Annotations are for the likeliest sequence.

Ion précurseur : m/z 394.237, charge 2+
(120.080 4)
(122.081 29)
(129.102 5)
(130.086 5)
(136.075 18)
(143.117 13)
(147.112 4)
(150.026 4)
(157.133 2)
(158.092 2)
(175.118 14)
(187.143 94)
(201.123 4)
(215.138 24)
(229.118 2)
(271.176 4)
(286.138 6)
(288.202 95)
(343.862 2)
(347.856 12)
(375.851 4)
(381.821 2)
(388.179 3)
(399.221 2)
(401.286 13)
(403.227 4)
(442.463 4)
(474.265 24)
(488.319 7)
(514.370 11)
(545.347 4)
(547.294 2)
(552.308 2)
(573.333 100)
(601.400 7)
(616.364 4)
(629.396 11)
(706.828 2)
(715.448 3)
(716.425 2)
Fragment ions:
175.118 → y1
288.202 → y2
403.227 → y3
474.265 → y4
573.333 → y5
215.138 → b2
158.092 → y1-NH3
271.176 → y2-NH3
187.143 → a2
201.123 → int DL-CO
229.118 → int DL
286.138 → int VAD
399.221 → int LVAD
Best match: TLVADLR, probability 0.50; else TLVADIR, probability 0.50
I/L variants: identical fragment masses.
Precursor neutral mass: 786.459 Da

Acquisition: Species of origin: Arabidopsis thaliana. Sample conditions: strain: Col-0; extract: anti-YFP co-immunoprecipitate. Cleavage enzyme: trypsin. What were the spectra measured on? Q Exactive. The software merged each recognised isotope cluster into one peak at charge 1.